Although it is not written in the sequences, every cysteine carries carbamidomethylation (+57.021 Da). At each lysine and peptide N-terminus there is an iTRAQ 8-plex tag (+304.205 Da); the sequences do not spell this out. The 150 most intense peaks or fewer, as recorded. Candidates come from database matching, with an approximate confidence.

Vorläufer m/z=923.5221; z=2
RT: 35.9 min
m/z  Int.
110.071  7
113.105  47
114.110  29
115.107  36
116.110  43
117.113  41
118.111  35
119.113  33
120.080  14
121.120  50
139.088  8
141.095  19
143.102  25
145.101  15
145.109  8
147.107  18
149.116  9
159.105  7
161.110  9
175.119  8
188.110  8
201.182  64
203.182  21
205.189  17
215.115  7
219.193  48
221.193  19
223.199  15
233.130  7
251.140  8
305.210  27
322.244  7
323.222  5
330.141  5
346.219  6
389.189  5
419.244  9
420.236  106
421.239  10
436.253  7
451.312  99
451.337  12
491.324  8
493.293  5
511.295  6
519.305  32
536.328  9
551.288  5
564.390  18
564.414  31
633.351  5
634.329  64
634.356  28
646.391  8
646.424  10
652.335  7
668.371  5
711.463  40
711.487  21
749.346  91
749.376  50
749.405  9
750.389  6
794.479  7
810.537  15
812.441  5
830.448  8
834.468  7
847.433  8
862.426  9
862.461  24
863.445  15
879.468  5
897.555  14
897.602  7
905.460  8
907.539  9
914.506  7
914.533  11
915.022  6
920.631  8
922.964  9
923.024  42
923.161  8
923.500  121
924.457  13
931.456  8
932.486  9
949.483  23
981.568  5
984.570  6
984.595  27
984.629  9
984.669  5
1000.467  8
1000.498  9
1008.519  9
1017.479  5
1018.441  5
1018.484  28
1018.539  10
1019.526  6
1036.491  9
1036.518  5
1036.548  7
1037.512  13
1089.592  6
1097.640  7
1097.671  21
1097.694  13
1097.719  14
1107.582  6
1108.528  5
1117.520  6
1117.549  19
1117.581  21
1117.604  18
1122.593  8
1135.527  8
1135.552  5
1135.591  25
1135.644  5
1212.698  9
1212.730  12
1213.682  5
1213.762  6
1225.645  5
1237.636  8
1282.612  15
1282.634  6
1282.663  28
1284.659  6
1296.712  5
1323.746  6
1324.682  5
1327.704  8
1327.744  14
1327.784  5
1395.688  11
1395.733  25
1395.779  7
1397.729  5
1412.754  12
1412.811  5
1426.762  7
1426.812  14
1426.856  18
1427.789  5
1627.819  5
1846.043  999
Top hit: DVDDLSSVFLK, 0.99
Precursor mass error: -2.6 ppm; Intensity explained: 60%; Observed mass: 1845.030 Da; Stretches of unproven order: none
Fragment assignments: 1846.043 [precursor], 420.236 [b1], 451.312 [y1], 634.329 [b3], 121.120 [reporter ion], 749.376 [b4], 113.105 [reporter ion], 116.110 [reporter ion], 117.113 [reporter ion], 711.463 [y3], 115.107 [reporter ion], 118.111 [reporter ion], 119.113 [reporter ion], 519.305 [b2], 564.414 [y2], 114.110 [reporter ion], 1018.484 [b7-H2O], 1282.663 [b9], 984.595 [y6], 1395.733 [b10], 1135.591 [b8], 862.461 [b5], 949.483 [b6], 1117.581 [b8-H2O], 810.537 [y4], 1426.812 [y10], 897.555 [y5], 1327.744 [y9], 1097.694 [y7], 1212.730 [y8], 914.533 [precursor-H2O 2+], 421.239 [b1 isotope], 1008.519 [a7], 931.456 [b6-H2O], 1107.582 [a8], 915.022 [precursor-NH3 2+], 1036.518 [b7]

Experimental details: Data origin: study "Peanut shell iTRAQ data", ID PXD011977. This sample is of Arachis hypogaea origin. Recorded for this sample: run type: fraction series; material: shell; extract: high-pH reversed-phase peptide fraction; itraq channels: mixed treatment conditions. For digestion, trypsin was used. Instrument = TripleTOF 5600.